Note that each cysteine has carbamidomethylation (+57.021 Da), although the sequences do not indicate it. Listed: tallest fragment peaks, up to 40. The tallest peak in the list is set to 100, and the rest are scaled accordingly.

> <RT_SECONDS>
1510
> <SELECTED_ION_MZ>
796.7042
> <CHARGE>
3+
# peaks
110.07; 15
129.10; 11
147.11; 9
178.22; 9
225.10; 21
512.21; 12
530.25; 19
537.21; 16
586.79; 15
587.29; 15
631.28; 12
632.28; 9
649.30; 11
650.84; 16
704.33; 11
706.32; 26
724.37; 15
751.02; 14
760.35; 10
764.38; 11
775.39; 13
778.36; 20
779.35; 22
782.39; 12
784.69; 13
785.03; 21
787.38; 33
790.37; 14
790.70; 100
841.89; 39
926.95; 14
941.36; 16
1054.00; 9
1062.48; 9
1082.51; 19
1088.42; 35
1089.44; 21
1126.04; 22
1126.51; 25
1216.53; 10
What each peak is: imm. H (110.07); b(2) (225.10); b(10)^2 (530.25); y(4) (537.21); b(11)^2 (586.79); b(11)^2 isotope (587.29); b(12)^2 (650.84); b(7) (706.32); b(13)^2 (724.37); prec-H2O^3 (790.70); y(14)^2 (841.89); y(8) (941.36); y(18)^2 (1054.00); y(19)^2 (1082.51); y(9) (1088.42); y(20)^2 (1126.04); y(10) (1216.53)
Top hit: HSGSSHLPQQLKFTTSDSCDR
Probability: 0.90
Modified residues: only the fixed ones
Elemental formula: C98H154N32O36S
Calculated monoisotopic mass: 2387.0924 Da
Precursor error: -0.7 ppm
Share of listed intensity explained: 55%

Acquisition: Acquired with HCD fragmentation. The peptides are synthetic standards.